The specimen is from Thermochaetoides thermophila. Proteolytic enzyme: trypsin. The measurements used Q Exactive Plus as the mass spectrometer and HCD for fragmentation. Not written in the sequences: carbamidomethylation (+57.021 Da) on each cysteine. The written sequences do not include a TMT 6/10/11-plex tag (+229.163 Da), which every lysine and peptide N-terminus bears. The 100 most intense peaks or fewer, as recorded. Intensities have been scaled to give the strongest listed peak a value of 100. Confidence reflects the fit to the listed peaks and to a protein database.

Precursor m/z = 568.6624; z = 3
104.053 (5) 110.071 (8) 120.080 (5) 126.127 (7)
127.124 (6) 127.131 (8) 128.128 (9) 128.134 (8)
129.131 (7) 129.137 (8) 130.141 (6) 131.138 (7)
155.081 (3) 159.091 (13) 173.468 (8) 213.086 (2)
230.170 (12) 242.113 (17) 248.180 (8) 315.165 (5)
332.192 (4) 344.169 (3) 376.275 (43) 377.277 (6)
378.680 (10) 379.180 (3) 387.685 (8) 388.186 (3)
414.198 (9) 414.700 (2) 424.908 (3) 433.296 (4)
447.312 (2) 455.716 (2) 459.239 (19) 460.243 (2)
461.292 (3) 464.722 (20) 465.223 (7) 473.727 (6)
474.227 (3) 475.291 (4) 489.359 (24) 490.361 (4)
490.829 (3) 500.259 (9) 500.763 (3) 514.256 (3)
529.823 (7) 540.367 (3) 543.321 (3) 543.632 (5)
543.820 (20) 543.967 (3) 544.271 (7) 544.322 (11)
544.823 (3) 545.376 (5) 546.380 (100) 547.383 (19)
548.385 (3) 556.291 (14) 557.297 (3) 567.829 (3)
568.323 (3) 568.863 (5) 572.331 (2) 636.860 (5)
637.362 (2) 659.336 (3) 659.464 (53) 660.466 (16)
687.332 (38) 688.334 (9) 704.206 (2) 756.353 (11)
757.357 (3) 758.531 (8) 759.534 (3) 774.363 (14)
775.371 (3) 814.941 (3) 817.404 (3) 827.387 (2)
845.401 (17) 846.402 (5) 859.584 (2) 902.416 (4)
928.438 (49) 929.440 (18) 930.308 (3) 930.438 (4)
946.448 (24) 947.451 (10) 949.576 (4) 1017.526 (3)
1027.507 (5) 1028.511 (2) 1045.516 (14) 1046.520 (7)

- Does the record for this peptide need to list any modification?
  No modification to report.

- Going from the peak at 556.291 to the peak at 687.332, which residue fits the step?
  A residue mass of 131.040, that of methionine (M), matches the observed gap of 131.041.

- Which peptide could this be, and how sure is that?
  NDPMSATVIGIK
Conf.: secure, 99%

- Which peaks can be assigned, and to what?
  y1 376.275
y2 489.359
y3 546.380
y4 659.464
y5 758.531
y6 859.584
b2 459.239
b3 556.291
b4 687.332
b5 774.363
b6 845.401
b7 946.448
b8 1045.516
b5-18 756.353
b6-18 827.387
b7-18 928.438
b8-18 1027.507
a4 659.336
a6 817.404
a8 1017.526
DP internal 213.086
Imm-M 104.053
intact tag 230.170
tag reporter 126.127
tag reporter 127.124
tag reporter 127.131
tag reporter 128.128
tag reporter 128.134
tag reporter 129.131
tag reporter 129.137
tag reporter 130.141
tag reporter 131.138
y1 isotope 377.277
b2 isotope 460.243
y2 isotope 490.361
y3 isotope 547.383
y3 2nd isotope 548.385
b3 isotope 557.297
y4 isotope 660.466
b4 isotope 688.334
b5-18 isotope 757.357
y5 isotope 759.534
b5 isotope 775.371
b6 isotope 846.402
b7-18 isotope 929.440
b7-18 2nd isotope 930.438
b7 isotope 947.451
b8-18 isotope 1028.511
b8 isotope 1046.520

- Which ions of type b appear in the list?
  b2, b3, b4, b5, b6, b7 and b8.

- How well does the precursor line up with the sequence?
  Taking 568.6637 as the calculated m/z, the error equals -2.3 ppm.

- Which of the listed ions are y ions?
  y1, y2, y3, y4, y5 and y6.

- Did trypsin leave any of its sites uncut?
  Count: 0.